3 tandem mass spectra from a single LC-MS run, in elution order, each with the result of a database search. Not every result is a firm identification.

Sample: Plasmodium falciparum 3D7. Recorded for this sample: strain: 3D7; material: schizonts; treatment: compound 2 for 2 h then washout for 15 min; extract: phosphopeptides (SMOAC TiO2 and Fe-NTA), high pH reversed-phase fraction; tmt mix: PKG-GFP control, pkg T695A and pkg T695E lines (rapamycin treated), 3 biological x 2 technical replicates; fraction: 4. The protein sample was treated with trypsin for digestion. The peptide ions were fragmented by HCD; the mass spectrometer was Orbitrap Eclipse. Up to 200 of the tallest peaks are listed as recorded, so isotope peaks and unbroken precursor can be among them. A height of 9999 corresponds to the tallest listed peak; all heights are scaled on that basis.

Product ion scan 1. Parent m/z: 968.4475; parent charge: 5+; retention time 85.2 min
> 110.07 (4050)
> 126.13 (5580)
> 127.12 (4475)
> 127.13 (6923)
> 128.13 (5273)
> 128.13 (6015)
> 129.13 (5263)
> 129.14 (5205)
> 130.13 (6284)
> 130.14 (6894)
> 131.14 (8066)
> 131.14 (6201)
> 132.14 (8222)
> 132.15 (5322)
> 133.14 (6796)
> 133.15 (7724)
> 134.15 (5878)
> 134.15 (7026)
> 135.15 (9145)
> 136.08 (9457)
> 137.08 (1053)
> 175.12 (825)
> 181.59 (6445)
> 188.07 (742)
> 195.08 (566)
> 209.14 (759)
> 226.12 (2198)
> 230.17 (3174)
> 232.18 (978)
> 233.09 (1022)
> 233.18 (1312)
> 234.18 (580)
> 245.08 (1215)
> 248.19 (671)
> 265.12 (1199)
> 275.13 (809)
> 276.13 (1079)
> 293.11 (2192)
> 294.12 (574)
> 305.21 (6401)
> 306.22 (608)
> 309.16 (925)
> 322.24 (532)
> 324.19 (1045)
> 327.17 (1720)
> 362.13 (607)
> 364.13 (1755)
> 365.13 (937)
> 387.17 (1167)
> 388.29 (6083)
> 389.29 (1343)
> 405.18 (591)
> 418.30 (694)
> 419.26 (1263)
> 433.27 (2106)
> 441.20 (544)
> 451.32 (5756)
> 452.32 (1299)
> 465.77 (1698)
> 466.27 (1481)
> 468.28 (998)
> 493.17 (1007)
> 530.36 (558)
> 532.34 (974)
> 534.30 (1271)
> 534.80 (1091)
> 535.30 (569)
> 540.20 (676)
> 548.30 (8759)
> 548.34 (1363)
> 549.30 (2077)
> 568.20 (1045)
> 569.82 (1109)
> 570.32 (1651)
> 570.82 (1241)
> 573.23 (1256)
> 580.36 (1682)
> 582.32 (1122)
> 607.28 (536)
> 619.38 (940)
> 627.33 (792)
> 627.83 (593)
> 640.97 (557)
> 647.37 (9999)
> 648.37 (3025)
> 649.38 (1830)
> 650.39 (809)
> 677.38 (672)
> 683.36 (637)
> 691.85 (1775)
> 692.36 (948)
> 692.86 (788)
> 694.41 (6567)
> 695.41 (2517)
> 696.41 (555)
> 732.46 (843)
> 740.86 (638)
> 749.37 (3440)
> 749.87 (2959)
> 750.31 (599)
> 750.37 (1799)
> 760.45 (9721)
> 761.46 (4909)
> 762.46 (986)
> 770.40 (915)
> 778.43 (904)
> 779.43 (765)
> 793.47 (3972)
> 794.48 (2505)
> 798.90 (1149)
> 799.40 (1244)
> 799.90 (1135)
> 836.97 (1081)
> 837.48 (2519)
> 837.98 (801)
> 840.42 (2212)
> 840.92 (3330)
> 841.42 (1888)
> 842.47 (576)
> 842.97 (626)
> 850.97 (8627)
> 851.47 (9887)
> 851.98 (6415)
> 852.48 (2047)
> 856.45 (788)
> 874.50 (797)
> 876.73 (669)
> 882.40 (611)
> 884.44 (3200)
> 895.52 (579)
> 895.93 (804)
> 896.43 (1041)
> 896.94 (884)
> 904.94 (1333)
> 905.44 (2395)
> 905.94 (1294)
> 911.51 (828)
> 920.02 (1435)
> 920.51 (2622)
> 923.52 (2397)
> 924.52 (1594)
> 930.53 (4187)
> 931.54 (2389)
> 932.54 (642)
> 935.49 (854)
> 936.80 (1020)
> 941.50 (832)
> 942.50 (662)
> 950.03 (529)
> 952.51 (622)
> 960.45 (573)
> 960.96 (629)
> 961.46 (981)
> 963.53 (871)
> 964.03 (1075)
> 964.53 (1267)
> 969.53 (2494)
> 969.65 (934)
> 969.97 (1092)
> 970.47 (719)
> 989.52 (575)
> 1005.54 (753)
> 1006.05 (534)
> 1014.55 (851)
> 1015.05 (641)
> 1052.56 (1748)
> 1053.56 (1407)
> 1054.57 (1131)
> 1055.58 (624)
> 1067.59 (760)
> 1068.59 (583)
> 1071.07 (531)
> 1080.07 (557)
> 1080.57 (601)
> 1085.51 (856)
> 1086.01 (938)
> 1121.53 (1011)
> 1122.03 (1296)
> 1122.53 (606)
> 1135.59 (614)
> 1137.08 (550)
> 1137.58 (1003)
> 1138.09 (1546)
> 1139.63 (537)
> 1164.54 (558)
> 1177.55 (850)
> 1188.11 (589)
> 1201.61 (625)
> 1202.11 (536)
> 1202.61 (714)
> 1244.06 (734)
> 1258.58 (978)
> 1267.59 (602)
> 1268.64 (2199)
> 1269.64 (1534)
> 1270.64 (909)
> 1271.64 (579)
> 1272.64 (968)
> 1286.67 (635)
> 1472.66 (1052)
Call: [TMTpro]-QDVLYETDK[TMTpro]PQTMDEAS[Phospho]YEET[Phospho]VDEDAHHVNEK[TMTpro] (0.70); alternatively [TMTpro]-QDVLYETDK[TMTpro]PQTMDEASY[Phospho]EET[Phospho]VDEDAHHVNEK[TMTpro] (0.20); alternatively [TMTpro]-QDVLYETDK[TMTpro]PQT[Phospho]MDEASYEET[Phospho]VDEDAHHVNEK[TMTpro] (0.05)
The site of the modification is ambiguous.
Protein's organism: Plasmodium falciparum
Observed mass: 4837.201 Da
Labelled peaks, taking the likeliest candidate: 110.07 = imm. H, 126.13 = reporter, 127.12 = reporter, 127.13 = reporter, 128.13 = reporter, 128.13 = reporter, 129.13 = reporter, 129.14 = reporter, 130.13 = reporter, 130.14 = reporter, 131.14 = reporter, 131.14 = reporter, 132.14 = reporter, 132.15 = reporter, 133.14 = reporter, 133.15 = reporter, 134.15 = reporter, 134.15 = reporter, 135.15 = reporter, 136.08 = imm. Y, 137.08 = imm. Y iso1, 226.12 = int. PQ, 245.08 = int. DE, 265.12 = int. YE-CO, 275.13 = int. HH, 293.11 = int. YE, 294.12 = int. YE iso1, 305.21 = cleaved tag, 306.22 = cleaved tag iso1, 309.16 = int. PQT-H2O, 327.17 = int. PQT, 433.27 = b1, 451.32 = y1, 452.32 = y1 iso1, 465.77 = y5++, 466.27 = y5++ iso1, 530.36 = int. K[TMTpro]P, 534.30 = y6++, 534.80 = y6++ iso1, 535.30 = y6++ iso2, 548.30 = b2, 548.34 = int. DK[TMTpro], 549.30 = b2 iso1, 569.82 = y7++, 573.23 = int. PQTMD, 580.36 = y2, 619.38 = a3, 627.33 = y8++, 627.83 = y8++ iso1, 647.37 = b3, 648.37 = b3 iso1, 649.38 = int. TDK[TMTpro], 650.39 = int. TDK[TMTpro] iso1, 677.38 = y3-NH3, 691.85 = y9++, 692.36 = y9++ iso1, 692.86 = y9++ iso2, 694.41 = y3, 695.41 = y3 iso1, 696.41 = y3 iso2, 732.46 = a4, 740.86 = y10-NH3++, 749.37 = y10++, 749.87 = y10++ iso1, 750.37 = y10++ iso2, 760.45 = b4, 761.46 = b4 iso1, 762.46 = b4 iso2, 778.43 = int. ETDK[TMTpro], 779.43 = int. ETDK[TMTpro] iso1, 793.47 = y4, 794.48 = y4 iso1, 798.90 = y11++, 799.40 = y11++ iso1, 799.90 = y11++ iso2, 840.42 = y12-H3PO4++, 840.92 = y12-H3PO4++ iso1, 841.42 = y12-H3PO4++ iso2, 850.97 = b9++, 851.47 = b9++ iso1, 851.98 = b9++ iso2, 852.48 = b9++ iso3, 895.52 = a5, 904.94 = y13-H3PO4++, 905.44 = y13-H3PO4++ iso1, 905.94 = y13-H3PO4++ iso2, 923.52 = b5, 924.52 = b5 iso1, 930.53 = y5, 931.54 = y5 iso1, 932.54 = y5 iso2, 963.53 = b11++, 964.03 = b11++ iso1, 964.53 = b11++ iso2, 1005.54 = b12-NH3++, 1006.05 = b12-NH3++ iso1, 1052.56 = b6, 1053.56 = b6 iso1, 1054.57 = b6 iso2, 1055.58 = b6 iso3, 1067.59 = y6, 1068.59 = y6 iso1, 1071.07 = b13-NH3++, 1135.59 = b7-H2O, 1137.08 = b14++, 1137.58 = b14++ iso1, 1138.09 = b14++ iso2, 1201.61 = b15++, 1202.11 = b15++ iso1, 1202.61 = b15++ iso2, 1268.64 = b8, 1269.64 = b8 iso1, 1270.64 = b8 iso2, 1271.64 = b8 iso3

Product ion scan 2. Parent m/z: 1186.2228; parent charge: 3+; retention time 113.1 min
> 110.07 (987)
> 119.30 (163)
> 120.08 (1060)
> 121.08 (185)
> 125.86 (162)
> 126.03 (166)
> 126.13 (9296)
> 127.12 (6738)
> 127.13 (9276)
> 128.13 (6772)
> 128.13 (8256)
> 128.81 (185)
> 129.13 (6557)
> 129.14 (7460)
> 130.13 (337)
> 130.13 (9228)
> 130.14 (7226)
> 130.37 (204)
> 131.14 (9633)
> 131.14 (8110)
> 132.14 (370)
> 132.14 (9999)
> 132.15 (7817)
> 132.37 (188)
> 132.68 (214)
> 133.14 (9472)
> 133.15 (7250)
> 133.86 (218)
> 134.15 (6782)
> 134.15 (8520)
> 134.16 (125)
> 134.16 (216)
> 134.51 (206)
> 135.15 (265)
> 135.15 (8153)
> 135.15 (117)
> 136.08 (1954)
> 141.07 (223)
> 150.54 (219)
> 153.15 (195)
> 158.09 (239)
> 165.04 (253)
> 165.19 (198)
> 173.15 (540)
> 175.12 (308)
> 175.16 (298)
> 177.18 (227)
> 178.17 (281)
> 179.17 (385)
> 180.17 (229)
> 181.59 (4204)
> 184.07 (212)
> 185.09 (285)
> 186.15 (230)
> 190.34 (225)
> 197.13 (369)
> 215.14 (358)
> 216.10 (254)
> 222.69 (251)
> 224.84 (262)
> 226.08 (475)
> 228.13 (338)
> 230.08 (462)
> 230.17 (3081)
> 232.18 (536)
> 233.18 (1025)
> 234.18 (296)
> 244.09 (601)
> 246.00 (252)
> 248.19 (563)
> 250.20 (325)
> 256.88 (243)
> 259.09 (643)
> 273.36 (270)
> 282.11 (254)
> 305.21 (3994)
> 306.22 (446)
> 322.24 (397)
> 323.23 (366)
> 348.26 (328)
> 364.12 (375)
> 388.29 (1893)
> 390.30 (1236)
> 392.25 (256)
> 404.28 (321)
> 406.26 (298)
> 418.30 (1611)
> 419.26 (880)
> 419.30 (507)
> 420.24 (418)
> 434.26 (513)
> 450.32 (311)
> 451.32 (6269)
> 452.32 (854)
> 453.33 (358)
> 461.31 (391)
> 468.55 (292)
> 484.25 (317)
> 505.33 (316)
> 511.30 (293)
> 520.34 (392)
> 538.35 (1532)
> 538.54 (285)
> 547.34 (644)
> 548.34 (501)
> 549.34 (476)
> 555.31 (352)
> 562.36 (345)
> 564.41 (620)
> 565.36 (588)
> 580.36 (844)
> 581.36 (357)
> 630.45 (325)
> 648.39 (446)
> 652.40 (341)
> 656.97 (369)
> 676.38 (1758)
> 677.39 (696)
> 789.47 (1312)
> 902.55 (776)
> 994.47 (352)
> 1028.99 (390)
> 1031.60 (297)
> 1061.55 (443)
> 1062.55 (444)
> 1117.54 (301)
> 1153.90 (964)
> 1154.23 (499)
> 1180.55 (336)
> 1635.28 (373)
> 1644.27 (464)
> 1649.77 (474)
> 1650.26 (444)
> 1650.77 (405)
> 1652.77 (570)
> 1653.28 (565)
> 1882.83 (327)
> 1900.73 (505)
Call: [TMTpro]-LEEIIEENES[Phospho]HTERTEGDNFMMSK[TMTpro] (0.50); alternatively [TMTpro]-LEEIIEENESHTERT[Phospho]EGDNFMMSK[TMTpro] (0.20); alternatively [TMTpro]-LEEIIEENESHT[Phospho]ERTEGDNFMMSK[TMTpro] (0.15)
The site of the modification is ambiguous.
Protein's organism: Plasmodium falciparum
Observed mass: 3555.647 Da
Labelled peaks, taking the likeliest candidate: 110.07 = imm. H, 120.08 = imm. F, 121.08 = imm. F iso1, 126.13 = reporter, 127.12 = reporter, 127.13 = reporter, 128.13 = reporter, 128.13 = reporter, 129.13 = reporter, 129.14 = reporter, 130.13 = reporter, 130.13 = reporter, 130.14 = reporter, 131.14 = reporter, 131.14 = reporter, 132.14 = reporter, 132.14 = reporter, 132.15 = reporter, 133.14 = reporter, 133.15 = reporter, 134.15 = reporter, 134.15 = reporter, 134.16 = reporter, 134.16 = reporter, 135.15 = reporter, 135.15 = reporter, 135.15 = reporter, 305.21 = cleaved tag, 306.22 = cleaved tag iso1, 390.30 = a1, 418.30 = b1, 419.30 = b1 iso1, 451.32 = y1, 452.32 = y1 iso1, 453.33 = y1 iso2, 520.34 = y2-H2O, 538.35 = y2, 547.34 = b2, 648.39 = a3, 676.38 = b3, 677.39 = b3 iso1, 789.47 = b4, 902.55 = b5, 1031.60 = b6, 1061.55 = y6, 1062.55 = y6 iso1, 1180.55 = precursor-NH3+++

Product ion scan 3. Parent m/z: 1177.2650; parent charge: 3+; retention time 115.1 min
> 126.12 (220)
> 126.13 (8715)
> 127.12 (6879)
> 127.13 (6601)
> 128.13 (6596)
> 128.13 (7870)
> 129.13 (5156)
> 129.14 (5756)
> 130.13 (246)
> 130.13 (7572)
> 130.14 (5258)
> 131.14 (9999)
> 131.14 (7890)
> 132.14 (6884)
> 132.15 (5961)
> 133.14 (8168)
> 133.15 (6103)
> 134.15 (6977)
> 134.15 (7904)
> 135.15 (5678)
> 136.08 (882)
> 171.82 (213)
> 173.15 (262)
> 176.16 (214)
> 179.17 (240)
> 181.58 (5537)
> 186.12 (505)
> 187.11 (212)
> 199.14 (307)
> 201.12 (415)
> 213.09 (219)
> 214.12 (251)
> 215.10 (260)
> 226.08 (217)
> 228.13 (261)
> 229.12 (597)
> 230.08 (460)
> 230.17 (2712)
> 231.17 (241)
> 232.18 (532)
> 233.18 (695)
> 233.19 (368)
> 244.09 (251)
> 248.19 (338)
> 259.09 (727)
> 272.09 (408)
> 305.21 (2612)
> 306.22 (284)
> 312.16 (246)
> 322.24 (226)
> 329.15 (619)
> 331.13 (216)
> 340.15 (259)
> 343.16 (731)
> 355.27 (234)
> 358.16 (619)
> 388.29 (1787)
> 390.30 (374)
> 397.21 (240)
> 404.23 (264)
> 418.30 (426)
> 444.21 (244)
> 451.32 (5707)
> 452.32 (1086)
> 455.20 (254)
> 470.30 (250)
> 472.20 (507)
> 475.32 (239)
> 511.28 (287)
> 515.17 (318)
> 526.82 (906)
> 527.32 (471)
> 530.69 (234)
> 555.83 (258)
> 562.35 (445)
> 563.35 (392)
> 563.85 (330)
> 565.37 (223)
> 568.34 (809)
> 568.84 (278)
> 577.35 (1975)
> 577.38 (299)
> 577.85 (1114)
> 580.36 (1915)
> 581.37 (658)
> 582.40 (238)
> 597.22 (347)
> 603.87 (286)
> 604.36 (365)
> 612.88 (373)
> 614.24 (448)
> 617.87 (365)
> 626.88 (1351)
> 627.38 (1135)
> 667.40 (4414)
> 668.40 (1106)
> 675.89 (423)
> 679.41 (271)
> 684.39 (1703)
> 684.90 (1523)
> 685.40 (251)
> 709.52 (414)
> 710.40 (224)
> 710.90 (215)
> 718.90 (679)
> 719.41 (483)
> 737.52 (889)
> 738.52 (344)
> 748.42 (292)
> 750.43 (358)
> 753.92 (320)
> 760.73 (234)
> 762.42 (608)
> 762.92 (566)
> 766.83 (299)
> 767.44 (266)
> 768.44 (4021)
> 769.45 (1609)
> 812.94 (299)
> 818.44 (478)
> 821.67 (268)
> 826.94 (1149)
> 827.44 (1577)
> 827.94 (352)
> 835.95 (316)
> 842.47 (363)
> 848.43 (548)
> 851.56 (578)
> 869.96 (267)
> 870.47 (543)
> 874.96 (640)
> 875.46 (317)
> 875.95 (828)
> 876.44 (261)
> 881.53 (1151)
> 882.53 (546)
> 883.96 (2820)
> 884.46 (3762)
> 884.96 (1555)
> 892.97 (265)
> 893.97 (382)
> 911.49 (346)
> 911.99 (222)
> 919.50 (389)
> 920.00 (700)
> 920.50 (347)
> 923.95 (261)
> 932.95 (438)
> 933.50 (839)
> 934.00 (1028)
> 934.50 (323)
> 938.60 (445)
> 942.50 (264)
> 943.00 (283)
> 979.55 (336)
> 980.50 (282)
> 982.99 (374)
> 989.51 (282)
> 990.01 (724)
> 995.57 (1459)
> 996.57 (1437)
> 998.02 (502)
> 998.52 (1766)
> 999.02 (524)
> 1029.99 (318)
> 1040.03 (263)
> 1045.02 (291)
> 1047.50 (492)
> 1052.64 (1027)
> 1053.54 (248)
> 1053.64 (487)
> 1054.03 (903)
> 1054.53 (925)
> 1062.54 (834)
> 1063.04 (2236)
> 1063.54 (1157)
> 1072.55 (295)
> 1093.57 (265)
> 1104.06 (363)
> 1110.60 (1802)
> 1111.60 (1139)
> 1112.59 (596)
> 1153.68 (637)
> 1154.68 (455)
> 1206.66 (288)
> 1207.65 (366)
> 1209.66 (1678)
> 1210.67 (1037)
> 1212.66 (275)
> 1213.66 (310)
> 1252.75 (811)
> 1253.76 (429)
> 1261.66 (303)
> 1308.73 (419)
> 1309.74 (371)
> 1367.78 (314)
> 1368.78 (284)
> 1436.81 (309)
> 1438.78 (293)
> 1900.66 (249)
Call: [TMTpro]-K[TMTpro]NSNTVDS[Phospho]SENVEEVVDNLTSEK[TMTpro] (0.90); alternatively [TMTpro]-K[TMTpro]NSNTVDSS[Phospho]ENVEEVVDNLTSEK[TMTpro] (0.10)
The site of the modification is ambiguous.
Molecular formula: C126[13C]21H245N32[15N]6O58P
Monoisotopic mass: 3528.7654 Da
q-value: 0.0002
Protein's organism: Plasmodium falciparum
Observed mass: 3528.773 Da
Order not fixed by the main ion series: S8-N11, V12-E14
Labelled peaks, taking the likeliest candidate: 126.12 = reporter, 126.13 = reporter, 127.12 = reporter, 127.13 = reporter, 128.13 = reporter, 128.13 = reporter, 129.13 = reporter, 129.14 = reporter, 130.13 = reporter, 130.13 = reporter, 130.14 = reporter, 131.14 = reporter, 131.14 = reporter, 132.14 = reporter, 132.15 = reporter, 133.14 = reporter, 133.15 = reporter, 134.15 = reporter, 134.15 = reporter, 135.15 = reporter, 186.12 = int. NV-CO, 187.11 = int. VD-CO, 199.14 = int. VV, 201.12 = int. TV, 214.12 = int. NV, 215.10 = int. VD, 226.08 = int. EN-H2O, 228.13 = int. NL, 229.12 = int. VE, 230.08 = int. DN, 244.09 = int. EN, 259.09 = int. EE, 305.21 = cleaved tag, 306.22 = cleaved tag iso1, 329.15 = int. VDN, 331.13 = int. SEN, 340.15 = int. VEE-H2O, 343.16 = int. ENV, 358.16 = int. VEE, 444.21 = int. DNLT, 451.32 = y1, 452.32 = y1 iso1, 472.20 = int. ENVE, 526.82 = b4++, 527.32 = b4++ iso1, 562.35 = y2-H2O, 568.34 = b5-H2O++, 577.35 = b5++, 577.85 = b5++ iso1, 580.36 = y2, 581.37 = y2 iso1, 617.87 = b6-H2O++, 626.88 = b6++, 627.38 = b6++ iso1, 667.40 = y3, 668.40 = y3 iso1, 684.39 = b7++, 684.90 = b7++ iso1, 685.40 = b7++ iso2, 709.52 = a1, 718.90 = b8-H3PO4++, 719.41 = b8-H3PO4++ iso1, 737.52 = b1, 738.52 = b1 iso1, 750.43 = y4-H2O, 762.42 = b9-H3PO4++, 762.92 = b9-H3PO4++ iso1, 768.44 = y4, 769.45 = y4 iso1, 826.94 = b10-H3PO4++, 827.44 = b10-H3PO4++ iso1, 827.94 = b10-H3PO4++ iso2, 851.56 = b2, 881.53 = y5, 882.53 = y5 iso1, 883.96 = b11-H3PO4++, 884.46 = b11-H3PO4++ iso1, 884.96 = b11-H3PO4++ iso2, 923.95 = b11-H2O++, 932.95 = b11++, 933.50 = b12-H3PO4++, 934.00 = b12-H3PO4++ iso1, 934.50 = b12-H3PO4++ iso2, 938.60 = b3, 995.57 = y6, 996.57 = y6 iso1, 998.02 = b13-H3PO4++, 1052.64 = b4, 1053.64 = b4 iso1, 1062.54 = b14-H3PO4++, 1093.57 = y7-NH3, 1110.60 = y7, 1111.60 = y7 iso1, 1112.59 = y7 iso2, 1153.68 = b5, 1154.68 = b5 iso1, 1209.66 = y8, 1210.67 = y8 iso1, 1252.75 = b6, 1253.76 = b6 iso1, 1308.73 = y9, 1309.74 = y9 iso1, 1367.78 = b7, 1368.78 = b7 iso1, 1436.81 = b8-H3PO4